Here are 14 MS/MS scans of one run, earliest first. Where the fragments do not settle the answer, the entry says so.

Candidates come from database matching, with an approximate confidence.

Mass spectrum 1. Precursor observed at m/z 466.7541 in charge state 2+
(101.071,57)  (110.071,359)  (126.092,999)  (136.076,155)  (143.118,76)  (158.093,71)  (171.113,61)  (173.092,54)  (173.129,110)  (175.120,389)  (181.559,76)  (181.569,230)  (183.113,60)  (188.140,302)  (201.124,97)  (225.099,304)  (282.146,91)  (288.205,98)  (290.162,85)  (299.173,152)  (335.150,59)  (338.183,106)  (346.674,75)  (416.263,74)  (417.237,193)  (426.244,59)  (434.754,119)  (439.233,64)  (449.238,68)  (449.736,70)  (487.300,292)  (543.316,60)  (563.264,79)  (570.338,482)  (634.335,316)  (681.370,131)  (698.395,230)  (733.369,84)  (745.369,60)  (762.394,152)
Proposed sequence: K[+42.0106]QM[+15.9949]AQIR (very likely) or [+42.0106]-KQM[+15.9949]AQIR (long shot)
Matched peaks, assuming the first: 175.120 = y1, 288.205 = y2, 416.263 = y3, 487.300 = y4, 634.335 = y5, 762.394 = y6, 299.173 = b2, 158.093 = y1-NH3, 570.338 = y5-CH4SO, 698.395 = y6-CH4SO, 745.369 = y6-NH3, 282.146 = b2-NH3, 143.118 = a1, 434.754 = precursor-CH4SO(2+), 101.071 = immonium Q, 126.092 = immonium K(ac)-NH3

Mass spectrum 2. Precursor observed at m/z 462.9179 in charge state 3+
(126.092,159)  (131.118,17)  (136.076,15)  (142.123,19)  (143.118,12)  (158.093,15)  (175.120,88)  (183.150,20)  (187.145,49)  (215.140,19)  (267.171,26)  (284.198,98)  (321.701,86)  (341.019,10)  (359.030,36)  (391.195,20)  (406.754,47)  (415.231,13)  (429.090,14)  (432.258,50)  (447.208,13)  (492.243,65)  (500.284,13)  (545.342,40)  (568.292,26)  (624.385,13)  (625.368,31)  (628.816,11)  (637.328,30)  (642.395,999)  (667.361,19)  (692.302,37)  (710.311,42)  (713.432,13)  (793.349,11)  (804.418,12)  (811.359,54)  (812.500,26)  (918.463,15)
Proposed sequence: IGQK[+42.0106]NHVMVYR (very likely)
Matched peaks: 175.120 = y1, 568.292 = y4, 667.361 = y5, 804.418 = y6, 918.463 = y7, 637.328 = y10(2+), 158.093 = y1-NH3, 628.816 = y10-NH3(2+), 143.118 = a2, 126.092 = immonium K(ac)-NH3, 136.076 = immonium Y

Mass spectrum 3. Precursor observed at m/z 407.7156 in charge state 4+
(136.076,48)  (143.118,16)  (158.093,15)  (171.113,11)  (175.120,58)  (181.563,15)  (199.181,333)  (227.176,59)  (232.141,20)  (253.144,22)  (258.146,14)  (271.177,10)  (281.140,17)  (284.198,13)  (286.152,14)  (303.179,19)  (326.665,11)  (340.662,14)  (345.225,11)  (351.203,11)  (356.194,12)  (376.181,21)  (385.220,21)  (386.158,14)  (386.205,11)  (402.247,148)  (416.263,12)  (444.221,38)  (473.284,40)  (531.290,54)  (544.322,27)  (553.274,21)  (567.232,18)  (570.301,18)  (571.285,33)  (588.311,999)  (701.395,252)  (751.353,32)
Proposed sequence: HEHYLAYK[+42.0106]AGIQR (very likely)
Matched peaks: 175.120 = y1, 303.179 = y2, 416.263 = y3, 473.284 = y4, 544.322 = y5, 567.232 = b4, 340.662 = b5(2+), 751.353 = b6, 376.181 = b6(2+), 158.093 = y1-NH3, 286.152 = y2-NH3, 386.158 = b3-H2O, 136.076 = immonium Y, 143.118 = immonium K(ac)

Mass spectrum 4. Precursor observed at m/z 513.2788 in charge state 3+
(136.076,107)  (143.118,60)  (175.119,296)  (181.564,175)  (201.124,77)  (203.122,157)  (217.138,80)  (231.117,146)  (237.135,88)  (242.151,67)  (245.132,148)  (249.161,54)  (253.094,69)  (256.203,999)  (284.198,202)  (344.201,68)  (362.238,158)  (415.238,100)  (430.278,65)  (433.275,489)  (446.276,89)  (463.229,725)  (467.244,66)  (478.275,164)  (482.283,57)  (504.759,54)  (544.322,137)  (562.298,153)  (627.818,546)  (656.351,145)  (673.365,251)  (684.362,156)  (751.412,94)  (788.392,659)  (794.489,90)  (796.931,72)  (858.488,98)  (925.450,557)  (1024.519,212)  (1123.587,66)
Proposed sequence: K[+42.0106]LMVVHDENGVVR (near certain)
Matched peaks: 175.119 = y1, 430.278 = y4, 544.322 = y5, 673.365 = y6, 788.392 = y7, 925.450 = y8, 463.229 = y8(2+), 1024.519 = y9, 1123.587 = y10, 562.298 = y10(2+), 627.818 = y11(2+), 684.362 = y12(2+), 284.198 = b2, 415.238 = b3, 143.118 = a1, 256.203 = a2, 203.122 = int(MV-CO), 217.138 = int(LM-CO), 231.117 = int(MV), 237.135 = int(VH), 245.132 = int(LM), 253.094 = int(HD), 344.201 = int(LMV), 467.244 = int(MVVH)

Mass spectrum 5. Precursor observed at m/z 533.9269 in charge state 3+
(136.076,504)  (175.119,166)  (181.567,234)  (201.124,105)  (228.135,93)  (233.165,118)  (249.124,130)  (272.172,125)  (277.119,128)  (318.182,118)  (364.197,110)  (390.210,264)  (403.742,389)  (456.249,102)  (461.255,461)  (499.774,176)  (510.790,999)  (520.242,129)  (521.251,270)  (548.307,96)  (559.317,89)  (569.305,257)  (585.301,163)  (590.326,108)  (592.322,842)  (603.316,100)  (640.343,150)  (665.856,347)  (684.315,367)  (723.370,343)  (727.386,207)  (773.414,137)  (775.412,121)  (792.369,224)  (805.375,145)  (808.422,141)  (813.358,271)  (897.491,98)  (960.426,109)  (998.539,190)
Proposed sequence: IK[+42.0106]GNNAFEYMTGGR (likely) or [+42.0106]-IKGNNAFEYMTGGR (long shot)
Matched peaks, assuming the first: 175.119 = y1, 390.210 = y4, 521.251 = y5, 684.315 = y6, 813.358 = y7, 960.426 = y8, 228.135 = b4(2+), 569.305 = b5, 640.343 = b6, 136.076 = immonium Y
Probably mixed in: LNNFITAVHINTSR, charge 3, m/z 533.96; its peaks: 590.326 = y5, 727.386 = y6, 897.491 = y8, 998.539 = y9

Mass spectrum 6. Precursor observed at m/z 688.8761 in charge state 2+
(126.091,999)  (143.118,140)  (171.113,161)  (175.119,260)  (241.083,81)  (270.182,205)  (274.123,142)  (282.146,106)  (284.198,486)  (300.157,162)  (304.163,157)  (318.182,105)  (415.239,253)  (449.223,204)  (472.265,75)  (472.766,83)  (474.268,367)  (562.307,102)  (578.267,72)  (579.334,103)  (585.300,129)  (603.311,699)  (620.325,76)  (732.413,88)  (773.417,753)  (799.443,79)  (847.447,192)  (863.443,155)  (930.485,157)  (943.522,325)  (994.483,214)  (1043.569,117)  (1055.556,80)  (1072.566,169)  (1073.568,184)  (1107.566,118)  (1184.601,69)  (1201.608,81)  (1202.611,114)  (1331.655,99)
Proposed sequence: AVVLM[+15.9949]GK[+42.0106]NTMVR (very likely)
Matched peaks: 175.119 = y1, 620.325 = y5, 847.447 = y7, 994.483 = y8, 1107.566 = y9, 171.113 = b2, 270.182 = b3, 930.485 = y8-CH4SO, 1043.569 = y9-CH4SO, 143.118 = a2, 126.091 = immonium K(ac)-NH3

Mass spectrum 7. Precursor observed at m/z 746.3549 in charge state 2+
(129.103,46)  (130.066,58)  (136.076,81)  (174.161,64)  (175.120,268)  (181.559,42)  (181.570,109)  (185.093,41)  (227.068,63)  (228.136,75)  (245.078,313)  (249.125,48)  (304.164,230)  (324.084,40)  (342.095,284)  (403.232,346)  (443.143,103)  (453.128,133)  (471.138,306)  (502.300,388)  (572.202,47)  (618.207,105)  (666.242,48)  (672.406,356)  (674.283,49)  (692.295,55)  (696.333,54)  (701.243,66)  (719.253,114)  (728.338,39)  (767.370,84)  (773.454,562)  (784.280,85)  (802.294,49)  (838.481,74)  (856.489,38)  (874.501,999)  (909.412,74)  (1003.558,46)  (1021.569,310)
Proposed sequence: [-17.0265]-QDDEFTTK[+42.0106]VVER (near certain)
Matched peaks: 175.120 = y1, 304.164 = y2, 403.232 = y3, 502.300 = y4, 672.406 = y5, 773.454 = y6, 874.501 = y7, 1021.569 = y8, 227.068 = b2, 342.095 = b3, 471.138 = b4, 618.207 = b5, 719.253 = b6, 856.489 = y7-H2O, 1003.558 = y8-H2O, 324.084 = b3-H2O, 453.128 = b4-H2O, 701.243 = b6-H2O, 802.294 = b7-H2O, 443.143 = a4, 245.078 = int(DE), 249.125 = int(FT)

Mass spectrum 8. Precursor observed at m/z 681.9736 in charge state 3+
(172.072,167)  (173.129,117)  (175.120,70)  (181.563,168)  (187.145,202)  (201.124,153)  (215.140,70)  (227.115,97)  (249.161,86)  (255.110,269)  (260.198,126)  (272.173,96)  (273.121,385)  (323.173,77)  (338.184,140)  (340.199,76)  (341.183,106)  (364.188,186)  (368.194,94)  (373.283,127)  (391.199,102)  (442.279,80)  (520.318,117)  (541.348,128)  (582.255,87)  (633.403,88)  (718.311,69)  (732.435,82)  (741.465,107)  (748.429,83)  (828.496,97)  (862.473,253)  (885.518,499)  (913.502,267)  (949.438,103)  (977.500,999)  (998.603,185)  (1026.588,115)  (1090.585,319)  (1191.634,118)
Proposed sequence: LDSELK[+42.0106]NMQDM[+15.9949]VEDYR (long shot) or LDSELK[+42.0106]NM[+15.9949]QDMVEDYR (long shot)
Matched peaks, assuming the first: 175.120 = y1, 338.184 = y2, 582.255 = y4, 201.124 = a2

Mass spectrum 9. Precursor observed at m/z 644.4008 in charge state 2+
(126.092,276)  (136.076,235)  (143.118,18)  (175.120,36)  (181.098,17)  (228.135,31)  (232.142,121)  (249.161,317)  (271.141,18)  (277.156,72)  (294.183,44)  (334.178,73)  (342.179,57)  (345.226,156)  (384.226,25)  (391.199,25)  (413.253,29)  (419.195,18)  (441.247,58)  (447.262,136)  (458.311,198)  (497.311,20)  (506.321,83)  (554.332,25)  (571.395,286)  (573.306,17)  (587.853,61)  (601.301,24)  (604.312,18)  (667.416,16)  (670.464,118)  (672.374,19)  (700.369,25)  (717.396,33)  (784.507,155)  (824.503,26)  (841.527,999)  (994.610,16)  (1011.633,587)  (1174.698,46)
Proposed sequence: LYK[+42.0106]GNVIILGR (very likely)
Matched peaks: 175.120 = y1, 232.142 = y2, 345.226 = y3, 458.311 = y4, 571.395 = y5, 670.464 = y6, 784.507 = y7, 841.527 = y8, 1011.633 = y9, 506.321 = y9(2+), 1174.698 = y10, 587.853 = y10(2+), 277.156 = b2, 447.262 = b3, 717.396 = b6, 824.503 = y8-NH3, 994.610 = y9-NH3, 601.301 = b5-NH3, 700.369 = b6-NH3, 249.161 = a2, 228.135 = int(K[+42.0106]G), 271.141 = int(GNV), 334.178 = int(YK[+42.0106]), 342.179 = int(K[+42.0106]GN), 384.226 = int(GNVI), 391.199 = int(YK[+42.0106]G), 441.247 = int(K[+42.0106]GNV), 126.092 = immonium K(ac)-NH3, 136.076 = immonium Y, 143.118 = immonium K(ac)

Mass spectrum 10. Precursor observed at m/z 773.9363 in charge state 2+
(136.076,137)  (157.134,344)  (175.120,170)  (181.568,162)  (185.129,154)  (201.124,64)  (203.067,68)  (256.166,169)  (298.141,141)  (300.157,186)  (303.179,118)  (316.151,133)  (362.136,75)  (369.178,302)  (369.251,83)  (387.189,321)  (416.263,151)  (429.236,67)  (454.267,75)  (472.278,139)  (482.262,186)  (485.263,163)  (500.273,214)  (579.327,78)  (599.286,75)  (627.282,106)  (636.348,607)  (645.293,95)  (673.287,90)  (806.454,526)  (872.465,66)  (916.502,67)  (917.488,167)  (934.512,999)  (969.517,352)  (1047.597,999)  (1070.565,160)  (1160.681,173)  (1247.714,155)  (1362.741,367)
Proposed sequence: AIDSLIQK[+42.0106]GYLQR (near certain)
Matched peaks: 175.120 = y1, 303.179 = y2, 416.263 = y3, 579.327 = y4, 636.348 = y5, 806.454 = y6, 934.512 = y7, 1047.597 = y8, 1160.681 = y9, 1247.714 = y10, 1362.741 = y11, 185.129 = b2, 300.157 = b3, 387.189 = b4, 500.273 = b5, 917.488 = y7-NH3, 369.178 = b4-H2O, 482.262 = b5-H2O, 157.134 = a2, 472.278 = a5, 201.124 = int(SL), 203.067 = int(DS), 298.141 = int(IDS-H2O), 316.151 = int(IDS), 429.236 = int(IDSL), 136.076 = immonium Y

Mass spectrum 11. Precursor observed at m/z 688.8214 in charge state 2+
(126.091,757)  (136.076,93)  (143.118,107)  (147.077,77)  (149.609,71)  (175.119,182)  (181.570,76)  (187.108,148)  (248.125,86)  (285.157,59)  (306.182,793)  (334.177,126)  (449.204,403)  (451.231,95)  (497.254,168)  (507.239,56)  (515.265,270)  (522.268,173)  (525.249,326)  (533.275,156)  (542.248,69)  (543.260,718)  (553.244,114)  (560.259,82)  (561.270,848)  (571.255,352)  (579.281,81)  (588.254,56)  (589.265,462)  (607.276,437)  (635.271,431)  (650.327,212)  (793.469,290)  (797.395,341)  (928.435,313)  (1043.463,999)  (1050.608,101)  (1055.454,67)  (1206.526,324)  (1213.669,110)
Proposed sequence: K[+42.0106]YDMFQAFER (near certain)
Matched peaks: 175.119 = y1, 451.231 = y3, 522.268 = y4, 650.327 = y5, 797.395 = y6, 928.435 = y7, 1043.463 = y8, 1206.526 = y9, 334.177 = b2, 449.204 = b3, 143.118 = a1, 306.182 = a2, 126.091 = immonium K(ac)-NH3, 136.076 = immonium Y

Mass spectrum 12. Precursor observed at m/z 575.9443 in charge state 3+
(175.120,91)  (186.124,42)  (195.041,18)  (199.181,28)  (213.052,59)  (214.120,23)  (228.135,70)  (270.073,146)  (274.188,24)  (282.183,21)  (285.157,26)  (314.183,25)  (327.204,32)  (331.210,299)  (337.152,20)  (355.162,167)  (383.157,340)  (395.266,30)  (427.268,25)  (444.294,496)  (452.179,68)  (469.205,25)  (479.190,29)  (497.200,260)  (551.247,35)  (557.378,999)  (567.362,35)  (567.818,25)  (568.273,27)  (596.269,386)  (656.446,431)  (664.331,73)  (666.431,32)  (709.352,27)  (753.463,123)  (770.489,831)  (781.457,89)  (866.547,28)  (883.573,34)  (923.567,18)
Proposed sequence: GMMPGLTFSNELIC[+57.0215]R (toss-up)
Matched peaks: 175.120 = y1

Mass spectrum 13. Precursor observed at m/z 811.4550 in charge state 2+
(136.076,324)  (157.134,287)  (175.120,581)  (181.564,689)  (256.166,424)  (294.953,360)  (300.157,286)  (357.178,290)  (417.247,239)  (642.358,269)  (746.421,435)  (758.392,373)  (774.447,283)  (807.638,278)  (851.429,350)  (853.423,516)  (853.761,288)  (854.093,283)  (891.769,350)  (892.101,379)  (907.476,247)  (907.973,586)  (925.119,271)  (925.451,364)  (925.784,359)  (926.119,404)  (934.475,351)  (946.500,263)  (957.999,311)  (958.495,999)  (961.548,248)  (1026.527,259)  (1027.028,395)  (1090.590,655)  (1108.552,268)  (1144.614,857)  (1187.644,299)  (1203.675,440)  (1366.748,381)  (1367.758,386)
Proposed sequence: AIAYIEENLLK[+42.0106]FR (very likely)
Matched peaks: 175.120 = y1, 961.548 = y7, 1090.590 = y8, 1203.675 = y9, 1366.748 = y10, 256.166 = b3, 157.134 = a2, 357.178 = int(ENL), 136.076 = immonium Y, 1367.758 = y10 isotope

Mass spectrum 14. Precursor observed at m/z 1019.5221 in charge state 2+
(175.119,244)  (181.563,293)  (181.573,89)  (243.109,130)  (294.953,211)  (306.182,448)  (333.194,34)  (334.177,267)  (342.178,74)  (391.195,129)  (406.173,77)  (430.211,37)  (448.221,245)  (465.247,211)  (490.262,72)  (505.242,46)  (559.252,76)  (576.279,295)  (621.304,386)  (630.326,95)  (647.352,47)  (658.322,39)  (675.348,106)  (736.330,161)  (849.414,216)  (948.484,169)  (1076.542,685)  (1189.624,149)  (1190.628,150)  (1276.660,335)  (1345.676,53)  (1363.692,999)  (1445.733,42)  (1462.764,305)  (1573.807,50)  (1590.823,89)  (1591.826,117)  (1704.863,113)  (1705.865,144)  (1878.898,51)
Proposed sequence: K[+42.0106]YNQVSSLGAVLDMVTDR (near certain)
Matched peaks: 175.119 = y1, 391.195 = y3, 490.262 = y4, 621.304 = y5, 736.330 = y6, 948.484 = y8, 1076.542 = y10, 1276.660 = y12, 1363.692 = y13, 1462.764 = y14, 1590.823 = y15, 1704.863 = y16, 334.177 = b2, 448.221 = b3, 576.279 = b4, 675.348 = b5, 849.414 = b7, 1189.624 = b11, 630.326 = y12-NH3(2+), 1345.676 = y13-H2O, 1445.733 = y14-NH3, 430.211 = b3-H2O, 559.252 = b4-NH3, 658.322 = b5-NH3, 306.182 = a2, 647.352 = a5, 243.109 = int(NQ), 342.178 = int(NQV), 406.173 = int(YNQ), 505.242 = int(YNQV), 1190.628 = b11 isotope, 1591.826 = y15 isotope, 1705.865 = y16 isotope

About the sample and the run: The material is from Saccharomyces cerevisiae. Recorded for this sample: material: cells; medium: medium lacking leucine and uracil. The digestion used trypsin. For these measurements the instrument was Orbitrap Eclipse and fragmentation was done by HCD.